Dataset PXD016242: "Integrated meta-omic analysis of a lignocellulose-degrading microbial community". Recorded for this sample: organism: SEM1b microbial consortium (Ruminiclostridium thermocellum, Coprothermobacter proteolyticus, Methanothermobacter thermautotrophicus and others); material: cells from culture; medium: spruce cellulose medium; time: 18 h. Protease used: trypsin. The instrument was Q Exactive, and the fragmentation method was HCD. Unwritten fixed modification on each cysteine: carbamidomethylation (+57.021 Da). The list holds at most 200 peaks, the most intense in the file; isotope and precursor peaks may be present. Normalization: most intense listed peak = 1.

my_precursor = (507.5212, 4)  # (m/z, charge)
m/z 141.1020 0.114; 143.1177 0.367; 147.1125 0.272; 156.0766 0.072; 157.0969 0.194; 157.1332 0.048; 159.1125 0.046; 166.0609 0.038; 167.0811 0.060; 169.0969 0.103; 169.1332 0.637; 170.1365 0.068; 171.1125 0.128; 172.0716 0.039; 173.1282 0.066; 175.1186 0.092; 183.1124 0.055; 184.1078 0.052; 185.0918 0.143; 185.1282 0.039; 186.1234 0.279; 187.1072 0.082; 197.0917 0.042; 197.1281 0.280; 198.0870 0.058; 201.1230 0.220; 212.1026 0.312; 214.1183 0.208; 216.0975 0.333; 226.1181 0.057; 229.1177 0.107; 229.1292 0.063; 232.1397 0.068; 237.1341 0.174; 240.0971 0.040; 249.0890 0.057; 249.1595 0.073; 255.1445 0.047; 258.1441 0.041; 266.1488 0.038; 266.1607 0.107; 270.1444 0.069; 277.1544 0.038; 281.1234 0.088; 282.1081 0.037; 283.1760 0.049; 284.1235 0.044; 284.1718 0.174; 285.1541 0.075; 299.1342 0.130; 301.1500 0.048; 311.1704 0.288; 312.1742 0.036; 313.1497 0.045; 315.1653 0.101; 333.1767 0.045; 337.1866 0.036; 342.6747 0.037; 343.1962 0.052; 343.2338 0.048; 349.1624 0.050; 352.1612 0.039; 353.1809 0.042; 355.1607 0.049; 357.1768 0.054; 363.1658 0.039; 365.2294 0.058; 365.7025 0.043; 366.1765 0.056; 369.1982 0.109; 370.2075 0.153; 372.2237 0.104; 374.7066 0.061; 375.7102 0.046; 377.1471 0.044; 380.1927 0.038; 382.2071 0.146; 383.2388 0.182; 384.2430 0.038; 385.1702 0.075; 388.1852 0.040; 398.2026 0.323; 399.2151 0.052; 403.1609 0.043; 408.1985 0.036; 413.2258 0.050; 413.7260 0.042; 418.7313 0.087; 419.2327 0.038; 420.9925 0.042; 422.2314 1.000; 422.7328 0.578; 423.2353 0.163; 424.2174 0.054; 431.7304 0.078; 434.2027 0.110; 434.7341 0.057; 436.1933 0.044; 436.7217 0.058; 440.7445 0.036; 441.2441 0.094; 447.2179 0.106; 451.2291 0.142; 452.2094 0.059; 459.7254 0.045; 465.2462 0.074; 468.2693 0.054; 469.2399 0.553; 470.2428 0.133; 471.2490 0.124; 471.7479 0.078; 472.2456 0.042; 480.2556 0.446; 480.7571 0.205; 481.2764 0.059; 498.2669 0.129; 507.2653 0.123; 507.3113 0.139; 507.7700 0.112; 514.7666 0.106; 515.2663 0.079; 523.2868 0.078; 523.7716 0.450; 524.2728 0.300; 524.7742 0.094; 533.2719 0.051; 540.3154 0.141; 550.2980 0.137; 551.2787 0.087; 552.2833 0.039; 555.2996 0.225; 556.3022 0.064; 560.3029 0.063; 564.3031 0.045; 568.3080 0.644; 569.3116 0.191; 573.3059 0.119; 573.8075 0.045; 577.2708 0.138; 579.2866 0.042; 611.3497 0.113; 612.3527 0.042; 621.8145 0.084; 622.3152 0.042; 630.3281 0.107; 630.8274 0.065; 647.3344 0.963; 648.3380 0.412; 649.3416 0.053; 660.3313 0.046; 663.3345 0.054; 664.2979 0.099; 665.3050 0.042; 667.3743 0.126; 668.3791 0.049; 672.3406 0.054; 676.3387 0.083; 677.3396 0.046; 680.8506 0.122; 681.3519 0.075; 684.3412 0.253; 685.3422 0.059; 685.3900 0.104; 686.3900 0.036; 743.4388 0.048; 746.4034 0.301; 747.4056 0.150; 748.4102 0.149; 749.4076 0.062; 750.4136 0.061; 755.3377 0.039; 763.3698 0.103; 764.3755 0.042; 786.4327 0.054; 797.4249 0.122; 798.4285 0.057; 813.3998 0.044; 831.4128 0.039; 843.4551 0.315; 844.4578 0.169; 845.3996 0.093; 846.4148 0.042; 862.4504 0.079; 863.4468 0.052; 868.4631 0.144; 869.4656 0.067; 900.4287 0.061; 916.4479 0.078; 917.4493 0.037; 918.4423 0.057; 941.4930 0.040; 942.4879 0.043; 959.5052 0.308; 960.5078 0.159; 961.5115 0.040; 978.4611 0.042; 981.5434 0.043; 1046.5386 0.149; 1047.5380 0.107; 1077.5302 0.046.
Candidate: SPNVAVVTNVSPNHLDVHK (confident)
Modifications: none | Theoretical neutral mass: 2026.0596 Da | From protein: UDP-N-acetylmuramoylalanine--D-glutamate ligase (murD, A3DE94) | Location: 184-202 | Taxon: Acetivibrio thermocellus | Precursor neutral mass: 2026.056 Da
Assigned peaks:
147.1125,y1+
157.0969,a2+
167.0811,b2-H2O+
185.0918,b2+
266.1607,y2-H2O+
281.1234,b3-H2O+
282.1081,b3-NH3+
284.1718,y2+
285.1541,int(NVA)
299.1342,b3+
301.1500,int(NVS)
311.1704,int(PNV)
312.1742,int(PNV) isotope
315.1653,int(VTN)
349.1624,int(PNH)
352.1612,int(DVH)
365.2294,y3-H2O+
365.7025,y6-H2O++
366.1765,int(HLD)
370.2075,a4+
374.7066,y6++
380.1927,b4-H2O+
382.2071,int(PNVA)
383.2388,y3+
384.2430,y3+ isotope
398.2026,b4+
431.7304,y7++
436.1933,int(SPNH)
441.2441,a5+
451.2291,b5-H2O+
452.2094,b5-NH3+
465.2462,int(HLDV)
469.2399,b5+
470.2428,b5+ isotope
480.2556,y8++
480.7571,y8++ isotope
481.2764,int(PNVAV)
498.2669,y4+
514.7666,y9-H2O++
515.2663,y9-H2O++ isotope
523.7716,y9++
524.2728,y9++ isotope
524.7742,y9++ 2nd isotope
540.3154,a6+
550.2980,b6-H2O+
551.2787,b6-NH3+
552.2833,b6-NH3+ isotope
564.3031,y10-H2O++
568.3080,b6+
569.3116,b6+ isotope
573.3059,y10++
573.8075,y10++ isotope
577.2708,int(PNHLD)
611.3497,y5+
612.3527,y5+ isotope
621.8145,y11-NH3++
622.3152,y11-NH3++ isotope
630.3281,y11++
630.8274,y11++ isotope
667.3743,b7+
668.3791,b7+ isotope
672.3406,y12-NH3++
676.3387,int(PNHLDV)
677.3396,int(PNHLDV) isotope
680.8506,y12++
681.3519,y12++ isotope
862.4504,y7+
863.4468,y7+ isotope
941.4930,y8-H2O+
942.4879,y8-H2O+ isotope
959.5052,y8+
960.5078,y8+ isotope
961.5115,y8+ 2nd isotope
981.5434,b10+
1046.5386,y9+
1047.5380,y9+ isotope